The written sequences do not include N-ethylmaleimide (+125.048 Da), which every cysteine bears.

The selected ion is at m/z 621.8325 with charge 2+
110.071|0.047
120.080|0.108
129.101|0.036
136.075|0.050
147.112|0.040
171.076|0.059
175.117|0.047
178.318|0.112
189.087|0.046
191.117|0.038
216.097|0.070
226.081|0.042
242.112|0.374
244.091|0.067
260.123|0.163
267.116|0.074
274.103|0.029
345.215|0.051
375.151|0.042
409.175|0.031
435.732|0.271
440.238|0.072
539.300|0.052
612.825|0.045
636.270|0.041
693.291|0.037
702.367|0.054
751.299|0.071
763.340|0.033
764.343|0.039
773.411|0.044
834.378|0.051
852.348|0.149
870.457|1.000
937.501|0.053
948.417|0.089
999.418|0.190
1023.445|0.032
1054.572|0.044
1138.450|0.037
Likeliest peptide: STALPAYVHAGR
Assignment confidence: 99%
Modifications: none
Formula: C55H87N17O16
Calculated mass: 1241.6517 Da
Precursor error: -1.0 ppm
Intensity explained: 60%
Residues the ladder does not order: S1-T2, H9-G11
Peaks accounted for: 110.071 Imm-H, 136.075 Imm-Y, 171.076 b2-H2O, 175.117 y1, 189.087 b2, 242.112 b3-H2O, 260.123 b3, 435.732 y8²⁺, 440.238 y4, 539.300 y5, 612.825 precursor-H2O²⁺, 702.367 y6, 773.411 y7, 870.457 y8, 1054.572 y10

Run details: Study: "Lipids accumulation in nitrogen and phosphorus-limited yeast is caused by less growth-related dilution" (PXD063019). The study covers Yarrowia lipolytica and Rhodotorula toruloides. Sample details: strain: IFO0880; material: cells; method: label-free data-dependent acquisition, Orbitrap Fusion Lumos. Cleaved with trypsin. Fragmentation method: HCD.